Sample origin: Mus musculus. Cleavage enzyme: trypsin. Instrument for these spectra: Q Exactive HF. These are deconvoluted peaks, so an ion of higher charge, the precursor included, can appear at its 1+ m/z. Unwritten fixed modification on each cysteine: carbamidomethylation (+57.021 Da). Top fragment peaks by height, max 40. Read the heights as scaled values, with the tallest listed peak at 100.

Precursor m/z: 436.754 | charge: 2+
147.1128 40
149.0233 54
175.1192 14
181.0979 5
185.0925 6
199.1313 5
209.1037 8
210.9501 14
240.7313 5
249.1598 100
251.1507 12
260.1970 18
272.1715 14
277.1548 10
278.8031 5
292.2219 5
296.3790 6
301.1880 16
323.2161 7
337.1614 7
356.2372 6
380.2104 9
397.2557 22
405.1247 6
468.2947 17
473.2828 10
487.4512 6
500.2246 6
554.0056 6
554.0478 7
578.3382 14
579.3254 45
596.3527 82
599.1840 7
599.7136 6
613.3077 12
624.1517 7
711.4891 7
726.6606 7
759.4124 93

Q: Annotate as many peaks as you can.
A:
y1+	147.11
internal-AH	209.10
a2+	249.16
internal-HL	251.15
y2+	260.20
b2+	277.15
internal-QAH	337.16
y6++	380.21
y3+	397.26
y4+	468.29
internal-YQAH	500.22
y5-NH3+	579.33
y5+	596.35
b5+	613.31
y6+	759.41

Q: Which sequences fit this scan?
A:
* LYQAHLK	almost certain

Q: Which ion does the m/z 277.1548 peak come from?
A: Ion: b2+. m/z: 277.1548. Corresponds to the first 2 residues (LY), charge 1+.